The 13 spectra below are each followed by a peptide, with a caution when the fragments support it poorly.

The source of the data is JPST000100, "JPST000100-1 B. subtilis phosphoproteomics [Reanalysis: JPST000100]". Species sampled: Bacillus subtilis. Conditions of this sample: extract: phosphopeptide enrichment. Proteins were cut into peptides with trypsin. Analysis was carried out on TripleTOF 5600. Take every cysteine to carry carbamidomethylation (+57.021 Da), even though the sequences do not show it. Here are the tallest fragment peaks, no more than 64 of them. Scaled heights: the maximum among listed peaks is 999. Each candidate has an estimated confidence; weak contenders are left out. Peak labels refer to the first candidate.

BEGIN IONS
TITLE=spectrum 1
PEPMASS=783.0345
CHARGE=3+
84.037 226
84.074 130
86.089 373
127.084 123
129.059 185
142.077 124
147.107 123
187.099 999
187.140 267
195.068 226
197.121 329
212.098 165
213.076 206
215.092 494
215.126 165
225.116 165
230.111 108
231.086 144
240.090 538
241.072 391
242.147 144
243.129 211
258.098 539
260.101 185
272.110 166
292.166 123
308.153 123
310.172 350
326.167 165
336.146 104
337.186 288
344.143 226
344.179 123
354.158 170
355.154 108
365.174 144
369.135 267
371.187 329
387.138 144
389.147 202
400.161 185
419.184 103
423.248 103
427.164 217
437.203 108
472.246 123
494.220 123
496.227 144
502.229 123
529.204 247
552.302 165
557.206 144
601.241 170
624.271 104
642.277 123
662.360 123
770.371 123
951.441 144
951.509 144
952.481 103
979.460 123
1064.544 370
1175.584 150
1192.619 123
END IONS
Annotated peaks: none made
Rank 1: not identified

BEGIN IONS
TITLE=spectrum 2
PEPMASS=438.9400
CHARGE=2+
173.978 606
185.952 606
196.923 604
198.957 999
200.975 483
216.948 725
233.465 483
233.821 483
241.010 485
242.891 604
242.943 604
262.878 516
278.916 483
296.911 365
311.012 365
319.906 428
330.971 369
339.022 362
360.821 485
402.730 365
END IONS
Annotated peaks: none made
Rank 1: not identified

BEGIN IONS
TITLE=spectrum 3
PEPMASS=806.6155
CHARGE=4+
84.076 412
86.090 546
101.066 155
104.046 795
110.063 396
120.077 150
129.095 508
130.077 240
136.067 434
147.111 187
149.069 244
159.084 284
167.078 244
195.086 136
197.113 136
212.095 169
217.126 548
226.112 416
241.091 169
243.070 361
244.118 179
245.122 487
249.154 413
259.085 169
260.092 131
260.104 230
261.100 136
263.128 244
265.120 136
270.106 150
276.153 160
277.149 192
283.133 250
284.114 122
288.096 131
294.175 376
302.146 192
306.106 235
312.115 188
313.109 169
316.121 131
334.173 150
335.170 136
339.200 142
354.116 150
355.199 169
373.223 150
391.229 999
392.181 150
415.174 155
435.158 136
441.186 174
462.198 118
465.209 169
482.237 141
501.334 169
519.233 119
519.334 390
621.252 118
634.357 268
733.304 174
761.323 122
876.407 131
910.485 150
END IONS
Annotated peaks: y1 (147.11), y2 (294.18), y3 (391.23), y4 (519.33), y5 (634.36), y7 (910.49), b2 (260.10), y2-NH3 (277.15), y3-H2O (373.22), immonium F (120.08)
Rank 1: MQEAS(+79.97)NGKDTMTGHWEIM(+15.99)GLYIDKPFK
P(correct): 35%
Competing matches: MQEAS(+79.97)NGKDTM(+15.99)TGHWEIMGLYIDKPFK [10%]; MQEASNGKDTM(+15.99)TGHWEIMGLY(+79.97)IDKPFK [5%]; something unlisted [50%]

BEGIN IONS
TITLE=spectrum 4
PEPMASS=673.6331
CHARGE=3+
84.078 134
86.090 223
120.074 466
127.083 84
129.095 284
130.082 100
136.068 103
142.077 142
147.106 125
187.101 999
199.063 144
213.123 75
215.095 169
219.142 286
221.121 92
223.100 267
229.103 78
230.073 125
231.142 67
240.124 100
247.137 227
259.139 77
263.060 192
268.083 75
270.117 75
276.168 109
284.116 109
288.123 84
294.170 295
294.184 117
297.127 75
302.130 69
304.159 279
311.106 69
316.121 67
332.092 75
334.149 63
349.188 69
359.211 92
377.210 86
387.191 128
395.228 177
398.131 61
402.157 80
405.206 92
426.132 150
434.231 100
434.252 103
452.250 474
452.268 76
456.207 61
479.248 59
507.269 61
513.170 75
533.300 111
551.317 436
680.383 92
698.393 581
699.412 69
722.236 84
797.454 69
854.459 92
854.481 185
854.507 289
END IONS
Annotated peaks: y2 (294.18), y3 (395.23), y4 (452.25), y5 (551.32), y5++ (276.17), y6 (698.39), y7 (797.45), y8 (854.48), b3 (302.13), y4-H2O (434.23), y5-H2O (533.30), y6-H2O (680.38), YM(+15.99)D internal (426.13)
Rank 1: DVSYM(+15.99)DS(+79.97)TGLGVFVGTFK
P(correct): 35%
Competing matches: DVSYM(+15.99)DST(+79.97)GLGVFVGTFK [25%]; DVSY(+79.97)M(+15.99)DSTGLGVFVGTFK [15%]; DVS(+79.97)YM(+15.99)DSTGLGVFVGTFK [10%]

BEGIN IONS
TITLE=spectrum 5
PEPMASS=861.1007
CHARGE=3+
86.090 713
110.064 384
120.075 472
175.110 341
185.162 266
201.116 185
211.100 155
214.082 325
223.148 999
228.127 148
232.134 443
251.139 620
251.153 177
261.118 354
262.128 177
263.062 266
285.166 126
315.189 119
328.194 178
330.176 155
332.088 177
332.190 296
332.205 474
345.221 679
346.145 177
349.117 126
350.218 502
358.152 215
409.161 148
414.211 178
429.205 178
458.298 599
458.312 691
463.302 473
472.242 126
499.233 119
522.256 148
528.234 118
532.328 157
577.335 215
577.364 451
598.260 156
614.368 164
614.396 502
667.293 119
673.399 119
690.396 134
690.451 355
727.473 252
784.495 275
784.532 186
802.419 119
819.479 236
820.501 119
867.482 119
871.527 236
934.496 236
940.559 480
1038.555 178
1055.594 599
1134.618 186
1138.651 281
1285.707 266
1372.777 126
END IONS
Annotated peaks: y3 (345.22), y4 (458.31), y6 (614.40), y7 (727.47), y8 (784.50), y9 (871.53), y10 (1038.56), b2 (251.15), b3 (350.22), b4 (463.30), b5 (577.34), b7 (819.48), b8 (934.50), b10 (1134.62), y3-NH3 (328.19), y10-H3PO4 (940.56), y11-H3PO4 (1055.59), b3-H2O (332.21), b4-H2O++ (223.15), b6-NH3 (673.40)
Rank 1: HIVLNLEDLSFM(+15.99)DS(+79.97)SGLGVILGR
P(correct): 90%
Competing matches: HIVLNLEDLSFM(+15.99)DSS(+79.97)GLGVILGR [10%]
Molecular formula: C110H182N29O38PS; Monoisotopic mass: 2580.2659 Da; Bond coverage: 14 of 22; Residues whose order the peaks leave open: H1-I2, L6-E7, L9-S10, F11-D13, G18-V19, L21-R23

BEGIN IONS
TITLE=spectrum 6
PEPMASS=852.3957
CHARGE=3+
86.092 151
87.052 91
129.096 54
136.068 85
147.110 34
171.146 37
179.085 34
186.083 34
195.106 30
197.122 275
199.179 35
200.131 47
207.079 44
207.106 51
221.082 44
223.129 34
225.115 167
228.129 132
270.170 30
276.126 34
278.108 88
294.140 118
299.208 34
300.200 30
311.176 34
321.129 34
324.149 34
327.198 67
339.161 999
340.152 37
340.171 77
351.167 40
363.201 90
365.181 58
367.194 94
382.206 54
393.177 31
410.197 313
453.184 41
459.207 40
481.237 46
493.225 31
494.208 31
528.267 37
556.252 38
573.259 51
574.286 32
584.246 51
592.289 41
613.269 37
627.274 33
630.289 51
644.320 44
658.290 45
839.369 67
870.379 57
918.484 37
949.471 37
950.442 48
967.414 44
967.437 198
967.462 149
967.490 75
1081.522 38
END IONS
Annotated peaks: y1 (147.11), y3 (367.19), y4 (481.24), y7 (870.38), y8 (967.46), b3 (339.16), b4 (410.20), b5 (573.26), b6 (630.29), y5-NH3 (627.27), y8-NH3 (950.44), b4-NH3 (393.18), b6-NH3 (613.27), a3 (311.18), a4 (382.21), PPE internal (324.15), GGIV internal (327.20)
Rank 1: (-17.03)-QLNAYGGIVVTAS(+79.97)HNPPEYNGYK
P(correct): 65%
Competing matches: (-17.03)-QLNAYGGIVVT(+79.97)ASHNPPEYNGYK [20%]; something unlisted [15%]

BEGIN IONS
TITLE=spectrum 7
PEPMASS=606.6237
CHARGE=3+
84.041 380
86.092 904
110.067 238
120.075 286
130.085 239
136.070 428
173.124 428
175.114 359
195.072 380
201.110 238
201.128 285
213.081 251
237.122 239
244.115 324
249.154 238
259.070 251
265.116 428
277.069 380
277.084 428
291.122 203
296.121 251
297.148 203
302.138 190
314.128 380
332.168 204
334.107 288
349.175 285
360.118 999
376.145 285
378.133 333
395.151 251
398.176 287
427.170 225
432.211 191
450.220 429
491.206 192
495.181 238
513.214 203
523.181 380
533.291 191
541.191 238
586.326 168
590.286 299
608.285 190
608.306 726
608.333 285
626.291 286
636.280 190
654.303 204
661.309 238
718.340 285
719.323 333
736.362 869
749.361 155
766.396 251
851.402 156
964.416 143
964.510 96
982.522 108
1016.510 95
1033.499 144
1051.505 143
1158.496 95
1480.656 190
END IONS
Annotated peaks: y6 (608.31), y7 (736.36), y8 (851.40), y10 (1051.51), b2 (277.08), b3 (378.13), b4 (541.19), y6-H2O (590.29), y7-H2O (718.34), y7-NH3 (719.32), y10-H2O (1033.50), b2-H2O (259.07), b3-H2O (360.12), b4-H2O (523.18), b5-H2O (636.28), b6-H2O (749.36)
Rank 1: M(+15.99)ETYILSLDQGTTSSR
P(correct): 90%
Molecular formula: C75H124N20O30S; Monoisotopic mass: 1816.8513 Da; Bond coverage: 7 of 15; Residues whose order the peaks leave open: M1-E2, S7-L8, G11-R16

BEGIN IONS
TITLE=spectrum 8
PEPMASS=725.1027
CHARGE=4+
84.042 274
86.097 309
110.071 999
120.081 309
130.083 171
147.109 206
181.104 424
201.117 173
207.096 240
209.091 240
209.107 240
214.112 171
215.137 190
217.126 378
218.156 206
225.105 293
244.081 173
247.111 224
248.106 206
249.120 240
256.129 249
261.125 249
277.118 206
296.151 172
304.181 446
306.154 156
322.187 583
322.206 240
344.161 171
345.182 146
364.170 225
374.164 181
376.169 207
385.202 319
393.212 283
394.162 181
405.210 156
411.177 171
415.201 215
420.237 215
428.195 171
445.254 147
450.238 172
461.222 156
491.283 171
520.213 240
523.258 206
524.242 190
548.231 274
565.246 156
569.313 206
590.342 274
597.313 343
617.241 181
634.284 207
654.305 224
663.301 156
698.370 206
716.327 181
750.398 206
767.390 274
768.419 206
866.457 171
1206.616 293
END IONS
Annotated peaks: y4 (420.24), y5 (491.28), y6 (590.34), y11 (1206.62), y14+++ (523.26), b3 (322.19), b5 (450.24), b6 (597.31), b7 (698.37), b3-H2O (304.18), b8-H2O (767.39), b9-H2O (866.46), PFEENV internal (716.33), immonium L/I (86.10), immonium H (110.07), immonium F (120.08)
Rank 1: AIHAGFTSVM(+15.99)IDASHHPFEENVATTAK
P(correct): 90%
Molecular formula: C127H193N35O41S; Monoisotopic mass: 2896.3814 Da; Bond coverage: 9 of 26; Residues whose order the peaks leave open: A1-H3, A4-G5, S8-A13, S14-H16, P17-N21, T24-K27

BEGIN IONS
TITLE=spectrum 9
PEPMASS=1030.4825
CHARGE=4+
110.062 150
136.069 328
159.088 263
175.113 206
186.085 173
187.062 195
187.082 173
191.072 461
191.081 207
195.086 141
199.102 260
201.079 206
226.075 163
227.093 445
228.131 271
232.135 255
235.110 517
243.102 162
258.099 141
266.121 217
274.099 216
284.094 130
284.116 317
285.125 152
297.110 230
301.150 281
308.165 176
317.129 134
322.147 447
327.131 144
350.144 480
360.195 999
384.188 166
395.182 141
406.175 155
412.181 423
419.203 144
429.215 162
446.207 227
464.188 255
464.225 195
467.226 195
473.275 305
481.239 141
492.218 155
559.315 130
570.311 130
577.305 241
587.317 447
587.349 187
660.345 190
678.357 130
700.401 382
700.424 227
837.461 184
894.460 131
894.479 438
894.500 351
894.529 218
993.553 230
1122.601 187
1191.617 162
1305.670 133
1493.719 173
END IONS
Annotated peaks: y2 (232.14), y4 (360.20), y5 (473.28), y6 (587.32), y7 (700.40), y8 (837.46), y9 (894.50), y10 (993.55), y11 (1122.60), b2 (350.14), b3 (464.19), y12-H2O (1191.62), y13-H2O (1305.67), y15-H2O (1493.72), a2 (322.15), GAG internal (186.09), AVG internal (228.13), SGE internal (274.10), PEGQ internal (412.18), immonium W (159.09)
Rank 1: YWNQYPHQT(+79.97)LTASGEAVGLPEGQMGNSEVGHLNIGAGR
P(correct): 30%
Competing matches: YWNQYPHQTLTASGEAVGLPEGQMGNS(+79.97)EVGHLNIGAGR [20%]; YWNQYPHQTLT(+79.97)ASGEAVGLPEGQMGNSEVGHLNIGAGR [15%]; YWNQYPHQTLTAS(+79.97)GEAVGLPEGQMGNSEVGHLNIGAGR [10%]; something unlisted [25%]

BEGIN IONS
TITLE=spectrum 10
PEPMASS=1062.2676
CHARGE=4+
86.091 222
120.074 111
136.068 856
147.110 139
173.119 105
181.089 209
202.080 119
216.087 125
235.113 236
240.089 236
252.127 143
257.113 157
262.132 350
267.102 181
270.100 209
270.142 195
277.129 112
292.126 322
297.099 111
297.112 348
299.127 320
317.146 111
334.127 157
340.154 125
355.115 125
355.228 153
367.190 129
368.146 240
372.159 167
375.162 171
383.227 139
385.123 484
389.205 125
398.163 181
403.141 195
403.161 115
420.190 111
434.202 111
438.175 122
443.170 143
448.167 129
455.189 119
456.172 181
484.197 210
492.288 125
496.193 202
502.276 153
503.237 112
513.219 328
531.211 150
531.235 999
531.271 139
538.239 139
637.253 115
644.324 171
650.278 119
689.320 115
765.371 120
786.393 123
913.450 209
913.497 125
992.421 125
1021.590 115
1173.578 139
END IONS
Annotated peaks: y1 (147.11), y2 (262.13), y5 (531.24), y6 (644.32), y9 (913.45), b6 (650.28), y5-H2O (513.22), y5-H2O++ (257.11)
Rank 1: STNSM(+15.99)INTGSAASIVYQQGAYYANGEFIQIHPTAIPGDDK
P(correct): 60%
Competing matches: something unlisted [40%]

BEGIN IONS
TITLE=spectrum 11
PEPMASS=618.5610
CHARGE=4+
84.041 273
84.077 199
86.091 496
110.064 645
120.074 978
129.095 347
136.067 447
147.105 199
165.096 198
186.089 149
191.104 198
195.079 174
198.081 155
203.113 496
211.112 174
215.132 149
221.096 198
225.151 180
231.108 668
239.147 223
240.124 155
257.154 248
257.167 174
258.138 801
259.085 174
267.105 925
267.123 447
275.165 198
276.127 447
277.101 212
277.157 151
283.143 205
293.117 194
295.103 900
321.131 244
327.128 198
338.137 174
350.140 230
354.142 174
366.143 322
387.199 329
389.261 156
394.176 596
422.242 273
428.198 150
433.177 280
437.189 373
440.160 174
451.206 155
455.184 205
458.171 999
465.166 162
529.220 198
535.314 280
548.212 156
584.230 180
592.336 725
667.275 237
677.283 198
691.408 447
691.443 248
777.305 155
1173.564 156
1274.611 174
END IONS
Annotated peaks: y2 (275.17), y3 (422.24), y4 (535.31), y5 (592.34), y6 (691.41), b2 (295.10), b3 (458.17), b4 (529.22), y2-NH3 (258.14), y3-NH3++ (203.11), b2-H2O (277.10), b3-CH4SO (394.18), b3-H2O (440.16)
Rank 1: M(+15.99)FYAVQQSEHTETLVVGLFQK
P(correct): 90%
Molecular formula: C112H171N27O34S; Monoisotopic mass: 2470.2202 Da; Bond coverage: 8 of 20; Residues whose order the peaks leave open: M1-F2, V5-V15, Q20-K21

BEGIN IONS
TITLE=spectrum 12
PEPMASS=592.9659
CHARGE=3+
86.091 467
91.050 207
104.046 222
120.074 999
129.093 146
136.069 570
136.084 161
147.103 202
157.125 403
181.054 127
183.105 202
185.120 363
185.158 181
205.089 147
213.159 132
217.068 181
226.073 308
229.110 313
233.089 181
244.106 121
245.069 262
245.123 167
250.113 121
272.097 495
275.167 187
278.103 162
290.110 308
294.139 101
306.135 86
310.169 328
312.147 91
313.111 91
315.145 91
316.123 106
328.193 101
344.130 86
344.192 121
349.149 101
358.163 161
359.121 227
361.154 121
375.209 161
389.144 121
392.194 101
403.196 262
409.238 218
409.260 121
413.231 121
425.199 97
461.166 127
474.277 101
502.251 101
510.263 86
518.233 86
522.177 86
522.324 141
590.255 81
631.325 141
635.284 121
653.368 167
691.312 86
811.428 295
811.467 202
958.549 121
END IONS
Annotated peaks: y2 (310.17), y3 (409.24), y4 (522.32), y5 (653.37), y7 (811.43), b4 (413.23)
Rank 1: ALLDENYFGTMLVYK
P(correct): 90%
Molecular formula: C83H125N17O24S; Monoisotopic mass: 1775.8804 Da; Bond coverage: 6 of 14; Residues whose order the peaks leave open: A1-D4, E5-F8, G9-T10, Y14-K15

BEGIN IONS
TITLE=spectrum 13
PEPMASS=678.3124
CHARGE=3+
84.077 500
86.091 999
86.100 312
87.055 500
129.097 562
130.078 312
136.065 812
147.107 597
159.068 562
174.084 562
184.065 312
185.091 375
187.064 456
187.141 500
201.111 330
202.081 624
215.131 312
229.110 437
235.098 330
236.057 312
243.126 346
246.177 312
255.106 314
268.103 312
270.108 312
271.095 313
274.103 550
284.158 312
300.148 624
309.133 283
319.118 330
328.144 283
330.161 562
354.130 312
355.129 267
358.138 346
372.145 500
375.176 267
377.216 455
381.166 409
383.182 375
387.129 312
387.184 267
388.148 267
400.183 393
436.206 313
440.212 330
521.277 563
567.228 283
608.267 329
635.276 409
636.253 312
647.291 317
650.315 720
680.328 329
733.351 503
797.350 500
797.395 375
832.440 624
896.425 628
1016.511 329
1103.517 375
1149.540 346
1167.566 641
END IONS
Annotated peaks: y2 (246.18), y3 (377.22), y5 (521.28), y6 (650.32), y7 (797.35), y8 (896.43), b2 (202.08), y7-CH4SO (733.35), b4-H2O (372.15), a1 (87.06), a2 (174.08)
Rank 1: NSSTIDALSTM(+15.99)VM(+15.99)EGSMVK
P(correct): 90%
Molecular formula: C81H141N21O33S3; Monoisotopic mass: 2031.9163 Da; Bond coverage: 7 of 18; Residues whose order the peaks leave open: N1-S2, S3-M11, G15-S16, V18-K19